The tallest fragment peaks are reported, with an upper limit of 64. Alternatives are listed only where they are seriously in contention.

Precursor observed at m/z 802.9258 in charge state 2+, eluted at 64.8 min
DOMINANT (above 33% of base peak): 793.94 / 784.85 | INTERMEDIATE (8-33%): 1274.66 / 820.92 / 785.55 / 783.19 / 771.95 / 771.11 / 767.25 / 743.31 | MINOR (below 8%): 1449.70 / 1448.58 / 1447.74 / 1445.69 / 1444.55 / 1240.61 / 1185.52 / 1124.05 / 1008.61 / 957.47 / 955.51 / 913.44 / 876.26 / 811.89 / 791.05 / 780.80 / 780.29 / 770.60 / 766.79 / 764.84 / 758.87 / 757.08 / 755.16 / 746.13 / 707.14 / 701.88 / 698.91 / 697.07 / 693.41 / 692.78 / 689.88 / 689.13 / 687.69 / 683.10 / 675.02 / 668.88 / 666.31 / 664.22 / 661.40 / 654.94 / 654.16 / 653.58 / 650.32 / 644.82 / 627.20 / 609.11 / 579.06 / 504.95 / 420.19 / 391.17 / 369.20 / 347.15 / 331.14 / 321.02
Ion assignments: 331.14 = y3, 420.19 = b1, 650.32 = b3, 793.94 = precursor-H2O 2+, 955.51 = y9, 1185.52 = y11, 1274.66 = b9
Possible identities:
* (tmtpro)-DTEPEAVIDGVR - fairly high
Modified residues: a TMTpro tag on the N-terminus
Elemental formula: C62[13C]7H114N16[15N]2O25
Theoretical neutral mass: 1603.8378 Da
Explained intensity: 15%
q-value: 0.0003
Protein: D-inositol 3-phosphate glycosyltransferase (KY5_0165c, A0A291Q0Y9)

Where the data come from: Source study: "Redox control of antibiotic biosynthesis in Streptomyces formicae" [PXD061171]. Sample source (organism): Streptomyces formicae. Conditions of this sample: material: whole-cell biomass; medium: SFM agar; time: 5 days growth. The enzyme used for digestion was trypsin. How were the spectra acquired? On Orbitrap Eclipse, using CID. Fragments were measured at unit resolution, so match them within 0.5 m/z.